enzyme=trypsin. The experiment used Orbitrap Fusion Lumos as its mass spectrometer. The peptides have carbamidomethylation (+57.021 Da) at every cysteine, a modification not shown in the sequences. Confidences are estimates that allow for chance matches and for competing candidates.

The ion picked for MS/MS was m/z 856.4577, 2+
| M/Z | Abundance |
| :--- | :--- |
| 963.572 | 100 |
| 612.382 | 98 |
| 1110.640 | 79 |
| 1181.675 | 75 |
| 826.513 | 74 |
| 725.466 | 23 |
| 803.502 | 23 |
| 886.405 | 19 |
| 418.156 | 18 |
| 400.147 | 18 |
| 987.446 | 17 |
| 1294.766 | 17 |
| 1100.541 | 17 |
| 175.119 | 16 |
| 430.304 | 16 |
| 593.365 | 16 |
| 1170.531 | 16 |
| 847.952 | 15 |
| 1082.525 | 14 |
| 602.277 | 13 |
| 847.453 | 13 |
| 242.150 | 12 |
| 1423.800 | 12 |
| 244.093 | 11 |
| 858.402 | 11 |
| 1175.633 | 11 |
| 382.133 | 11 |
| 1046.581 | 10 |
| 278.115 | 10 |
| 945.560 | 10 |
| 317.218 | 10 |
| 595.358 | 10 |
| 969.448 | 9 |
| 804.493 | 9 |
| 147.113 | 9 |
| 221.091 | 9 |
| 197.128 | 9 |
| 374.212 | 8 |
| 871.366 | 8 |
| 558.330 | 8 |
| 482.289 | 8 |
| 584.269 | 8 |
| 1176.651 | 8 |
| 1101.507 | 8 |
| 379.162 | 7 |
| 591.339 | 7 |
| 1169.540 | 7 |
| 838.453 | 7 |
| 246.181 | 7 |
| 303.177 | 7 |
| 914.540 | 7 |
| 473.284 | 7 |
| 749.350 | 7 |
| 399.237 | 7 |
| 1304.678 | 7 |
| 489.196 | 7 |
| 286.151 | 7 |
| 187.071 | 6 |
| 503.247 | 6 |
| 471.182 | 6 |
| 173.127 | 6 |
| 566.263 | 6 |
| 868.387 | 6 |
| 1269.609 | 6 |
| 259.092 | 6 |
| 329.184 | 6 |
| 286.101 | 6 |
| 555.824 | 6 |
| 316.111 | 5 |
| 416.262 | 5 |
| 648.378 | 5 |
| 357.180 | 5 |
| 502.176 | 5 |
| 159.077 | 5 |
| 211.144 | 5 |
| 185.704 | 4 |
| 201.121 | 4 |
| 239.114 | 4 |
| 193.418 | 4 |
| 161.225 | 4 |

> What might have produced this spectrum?
GGSSEIAFHTIPVIQR
Assignment confidence: near certain, 99%

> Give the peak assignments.
175.119 y1, 197.128 int PV, 211.144 int IP, 239.114 int HT, 242.150 int IQ, 286.151 y2-NH3, 303.177 y2, 399.237 y3-NH3, 400.147 b5-H2O, 416.262 y3, 418.156 b5, 473.284 y8-H2O++, 482.289 y8++, 555.824 y9++, 584.269 b7-H2O, 591.339 y10++, 595.358 y5-NH3, 602.277 b7, 612.382 y5, 725.466 y6, 749.350 b8, 826.513 y7, 847.453 precursor-H2O++, 847.952 precursor-NH3++, 868.387 b9-H2O, 886.405 b9, 945.560 y8-H2O, 963.572 y8, 969.448 b10-H2O, 987.446 b10, 1082.525 b11-H2O, 1100.541 b11, 1110.640 y9, 1181.675 y10, 1294.766 y11, 1423.800 y12
Further peaks fit a co-eluting peptide: YGGEEEDQPIYLAVK [z=2] - 147.113 y1, 221.091 b2, 246.181 y2, 278.115 b3, 317.218 y3, 430.304 y4, 593.365 y5, 803.502 y7, 1046.581 y9, 1175.633 y10, 1304.678 y11